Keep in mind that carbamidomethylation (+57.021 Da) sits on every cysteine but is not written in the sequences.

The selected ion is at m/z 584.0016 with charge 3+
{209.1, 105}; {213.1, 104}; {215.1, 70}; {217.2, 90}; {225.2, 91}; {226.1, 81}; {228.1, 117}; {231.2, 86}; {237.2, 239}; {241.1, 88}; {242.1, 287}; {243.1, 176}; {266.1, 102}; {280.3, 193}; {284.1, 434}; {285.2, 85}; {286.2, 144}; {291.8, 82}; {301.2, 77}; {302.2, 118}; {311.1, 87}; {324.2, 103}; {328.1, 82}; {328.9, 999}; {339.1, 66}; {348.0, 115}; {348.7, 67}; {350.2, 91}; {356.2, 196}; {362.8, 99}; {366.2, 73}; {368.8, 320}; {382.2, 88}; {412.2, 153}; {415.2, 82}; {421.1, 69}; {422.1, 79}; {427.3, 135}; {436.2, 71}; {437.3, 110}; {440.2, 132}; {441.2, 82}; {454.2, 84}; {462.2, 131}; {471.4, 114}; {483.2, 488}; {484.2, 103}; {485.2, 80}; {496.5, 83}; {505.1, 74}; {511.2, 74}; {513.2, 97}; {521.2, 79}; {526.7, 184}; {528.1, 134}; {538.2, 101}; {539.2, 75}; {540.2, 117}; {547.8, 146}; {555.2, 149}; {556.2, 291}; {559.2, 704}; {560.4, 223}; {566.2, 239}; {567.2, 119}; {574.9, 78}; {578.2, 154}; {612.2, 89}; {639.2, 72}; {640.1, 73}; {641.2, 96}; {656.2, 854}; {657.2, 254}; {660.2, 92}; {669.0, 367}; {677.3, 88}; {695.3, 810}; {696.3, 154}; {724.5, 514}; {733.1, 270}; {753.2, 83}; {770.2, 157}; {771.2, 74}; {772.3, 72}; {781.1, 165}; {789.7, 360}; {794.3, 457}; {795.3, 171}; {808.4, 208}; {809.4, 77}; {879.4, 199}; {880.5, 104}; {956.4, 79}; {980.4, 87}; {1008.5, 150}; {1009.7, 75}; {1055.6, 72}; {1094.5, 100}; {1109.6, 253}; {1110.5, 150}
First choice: TALQNITEALIVAQHK
Confidence: almost certain
Chemical formula: C77H132N22O24
Calculated monoisotopic mass: 1748.9785 Da
Precursor mass error: +2.6 ppm
Explained intensity: 31%
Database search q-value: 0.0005
Protein: Probable amino-acid import ATP-binding protein YxeO (yxeO, P54954)
Protein positions: 96-111
Observed mass: 1748.983 Da
Residues the ladder does not order: T1-A2, N5-I6, I11-V12, H15-K16
Marked peaks: 266.1 y2-18 | 284.1 y2 | 286.2 b3 | 412.2 y3 | 436.2 b8^2 | 440.2 y8^2 | 483.2 y4 | 484.2 y4+i | 511.2 b5-17 | 555.2 y10^2 | 578.2 parent-18^3 | 641.2 b6 | 669.0 y12^2 | 695.3 y6 | 696.3 y6+i | 733.1 y13^2 | 789.7 y14^2 | 808.4 y7 | 809.4 y7+i | 879.4 y8 | 880.5 y8+i | 1008.5 y9 | 1055.6 b10 | 1109.6 y10 | 1110.5 y10+i

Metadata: Organism(s): Bacillus subtilis subsp. subtilis NCIB 3610 = ATCC 6051 = DSM 10. Sample conditions: strain: NCIB 3610; material: pellicle biofilm cells; time: 32 h. Digestion enzyme: trypsin. Note that fragmentation was by HCD. The fragment scans are low resolution (about ±0.5 m/z).